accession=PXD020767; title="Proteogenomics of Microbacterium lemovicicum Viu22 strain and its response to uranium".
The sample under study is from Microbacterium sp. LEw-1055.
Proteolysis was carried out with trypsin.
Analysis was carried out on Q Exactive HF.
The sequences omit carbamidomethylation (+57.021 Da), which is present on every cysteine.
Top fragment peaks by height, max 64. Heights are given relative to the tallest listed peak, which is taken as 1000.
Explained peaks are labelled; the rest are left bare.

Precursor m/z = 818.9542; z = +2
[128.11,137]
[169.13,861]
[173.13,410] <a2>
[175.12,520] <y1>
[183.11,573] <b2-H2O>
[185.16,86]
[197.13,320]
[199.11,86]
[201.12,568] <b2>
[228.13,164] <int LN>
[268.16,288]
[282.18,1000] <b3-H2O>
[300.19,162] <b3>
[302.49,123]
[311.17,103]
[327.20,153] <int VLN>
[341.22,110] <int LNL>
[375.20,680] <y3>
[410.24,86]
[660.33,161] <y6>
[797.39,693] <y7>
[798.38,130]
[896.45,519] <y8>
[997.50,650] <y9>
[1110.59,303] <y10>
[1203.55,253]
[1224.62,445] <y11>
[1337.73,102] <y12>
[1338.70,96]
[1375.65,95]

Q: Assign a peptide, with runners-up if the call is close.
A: VTVLNLTVHAVDAER
ID confidence: 99%
Next best: none

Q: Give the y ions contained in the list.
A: y1, y3, y6, y7, y8, y9, y10, y11 and y12.

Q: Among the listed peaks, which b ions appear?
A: b2 and b3.

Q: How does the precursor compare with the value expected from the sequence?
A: Computed m/z 818.9545, giving -0.3 ppm error.

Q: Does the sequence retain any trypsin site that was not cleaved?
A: Missed sites: 0.